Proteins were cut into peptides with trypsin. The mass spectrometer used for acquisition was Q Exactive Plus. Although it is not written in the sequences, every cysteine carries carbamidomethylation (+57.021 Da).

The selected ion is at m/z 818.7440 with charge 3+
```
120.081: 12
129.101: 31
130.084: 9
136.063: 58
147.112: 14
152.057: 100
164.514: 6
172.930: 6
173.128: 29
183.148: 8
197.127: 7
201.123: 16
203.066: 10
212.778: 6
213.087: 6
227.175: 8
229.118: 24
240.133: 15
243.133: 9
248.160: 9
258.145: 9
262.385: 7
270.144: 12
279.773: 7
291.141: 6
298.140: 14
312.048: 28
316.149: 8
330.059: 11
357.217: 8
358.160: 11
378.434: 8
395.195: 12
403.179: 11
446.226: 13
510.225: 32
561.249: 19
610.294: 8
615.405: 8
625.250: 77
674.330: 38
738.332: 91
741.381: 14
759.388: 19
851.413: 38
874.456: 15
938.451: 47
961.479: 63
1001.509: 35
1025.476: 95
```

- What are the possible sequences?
  EKVSSIDLEIDSLSSLLDDM(+15.99)TK
Certainty: 0.99
Also possible: none

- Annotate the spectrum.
  - 147.112: y1
- 248.160: y2
- 395.195: y3
- 510.225: y4
- 625.250: y5
- 738.332: y6
- 851.413: y7
- 938.451: y8
- 1025.476: y9
- 258.145: b2
- 357.217: b3
- 759.388: b7
- 1001.509: b9
- 129.101: y1-H2O
- 130.084: y1-NH3
- 446.226: y4-CH4SO
- 561.249: y5-CH4SO
- 674.330: y6-CH4SO
- 961.479: y9-CH4SO
- 240.133: b2-H2O
- 741.381: b7-H2O
- 173.128: internal SI-CO
- 201.123: internal SI
- 203.066: internal DS
- 227.175: internal LL
- 229.118: internal ID
- 243.133: internal LE
- 298.140: internal SID-H2O
- 316.149: internal SID
- 358.160: internal DLE
- 403.179: internal SSID